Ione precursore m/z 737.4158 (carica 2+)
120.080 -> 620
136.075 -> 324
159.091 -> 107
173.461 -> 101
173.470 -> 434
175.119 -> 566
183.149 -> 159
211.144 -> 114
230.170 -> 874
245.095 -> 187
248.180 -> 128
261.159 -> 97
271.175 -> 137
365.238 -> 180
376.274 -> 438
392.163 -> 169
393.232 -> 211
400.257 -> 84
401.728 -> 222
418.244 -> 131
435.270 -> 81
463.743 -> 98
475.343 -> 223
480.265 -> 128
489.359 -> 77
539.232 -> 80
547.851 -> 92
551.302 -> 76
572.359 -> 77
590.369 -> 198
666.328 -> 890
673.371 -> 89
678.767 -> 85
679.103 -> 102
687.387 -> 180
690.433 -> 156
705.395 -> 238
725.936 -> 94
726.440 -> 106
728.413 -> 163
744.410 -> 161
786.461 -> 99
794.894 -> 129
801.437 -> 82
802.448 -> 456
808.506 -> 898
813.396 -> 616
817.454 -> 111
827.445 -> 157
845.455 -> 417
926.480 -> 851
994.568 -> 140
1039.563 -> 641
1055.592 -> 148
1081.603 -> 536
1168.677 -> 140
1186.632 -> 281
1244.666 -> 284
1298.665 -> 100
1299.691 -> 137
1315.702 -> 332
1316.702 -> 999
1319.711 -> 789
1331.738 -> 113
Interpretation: (tmt)-YSADFLLFLR (99%)
Modified residues: a TMT 6/10/11-plex tag on the N-terminus
Theoretical neutral mass: 1472.8230 Da
Error: -4.1 ppm
Matched intensity: 49%
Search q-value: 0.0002
From protein: Uncharacterized protein (CTHT_0033390, G0S5R9)
Stretches of unproven order: none
Interpreted peaks:
m/z 175.119: y1
m/z 435.270: y3
m/z 808.506: y6
m/z 994.568: y8
m/z 1081.603: y9
m/z 393.232: b1
m/z 480.265: b2
m/z 551.302: b3
m/z 666.328: b4
m/z 813.396: b5
m/z 926.480: b6
m/z 1039.563: b7
m/z 1186.632: b8
m/z 271.175: y2-NH3
m/z 418.244: y3-NH3
m/z 365.238: a1
m/z 728.413: precursor-H2O++
m/z 261.159: FL internal
m/z 120.080: immonium F
m/z 136.075: immonium Y
m/z 230.170: tag ion

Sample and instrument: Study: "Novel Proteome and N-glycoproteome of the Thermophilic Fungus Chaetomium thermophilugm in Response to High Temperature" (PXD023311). The biological material was derived from Thermochaetoides thermophila. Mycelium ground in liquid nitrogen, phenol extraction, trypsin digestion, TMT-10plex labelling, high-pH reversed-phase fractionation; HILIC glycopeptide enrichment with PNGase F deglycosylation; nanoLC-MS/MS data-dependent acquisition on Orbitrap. Recorded for this sample: strain: CGMCC 3.17990; material: mycelium; medium: CCM medium; time: 3 days growth; temperature: 30, 50 and 55 °C mixed in one TMT set; fraction: 9. Protein digestion was performed with trypsin. Fragmentation: HCD; instrument: Q Exactive Plus.